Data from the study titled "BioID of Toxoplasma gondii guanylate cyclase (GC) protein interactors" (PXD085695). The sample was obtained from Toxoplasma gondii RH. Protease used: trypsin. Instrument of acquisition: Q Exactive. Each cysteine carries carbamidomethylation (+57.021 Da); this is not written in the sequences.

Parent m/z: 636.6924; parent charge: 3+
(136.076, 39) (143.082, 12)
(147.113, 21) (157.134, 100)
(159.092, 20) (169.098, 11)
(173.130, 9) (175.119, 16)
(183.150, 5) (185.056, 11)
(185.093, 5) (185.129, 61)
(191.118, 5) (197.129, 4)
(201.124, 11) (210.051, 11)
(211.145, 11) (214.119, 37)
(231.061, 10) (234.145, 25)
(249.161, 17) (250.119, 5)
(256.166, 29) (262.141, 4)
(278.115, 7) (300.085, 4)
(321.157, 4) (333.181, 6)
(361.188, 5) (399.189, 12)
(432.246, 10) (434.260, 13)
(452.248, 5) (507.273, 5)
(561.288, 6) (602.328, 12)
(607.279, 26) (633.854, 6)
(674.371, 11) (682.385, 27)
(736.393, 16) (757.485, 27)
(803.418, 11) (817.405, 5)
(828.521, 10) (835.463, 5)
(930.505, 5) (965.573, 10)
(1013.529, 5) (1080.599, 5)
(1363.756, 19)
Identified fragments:
y1: 147.113
y2: 234.145
y4: 434.260
y7: 757.485
y8: 828.521
y9: 965.573
y10: 1080.599
y12++: 633.854
y13: 1363.756
y13++: 682.385
b2: 185.129
b3: 256.166
a2: 157.134
internal-AA: 143.082
internal-AP: 169.098
internal-TV-CO: 173.130
internal-PI-CO: 183.150
internal-PS: 185.093
internal-TV: 201.124
internal-PI: 211.145
internal-AAA: 214.119
internal-AAAF: 361.188
internal-PSVD: 399.189
internal-PSVDHA: 607.279
Likeliest peptide: ALAAAFPSVDHAPIITVSK, very strong, 99%
Calculated monoisotopic mass: 1907.0516 Da | Intensity explained: 66% | Bond coverage: 11 of 18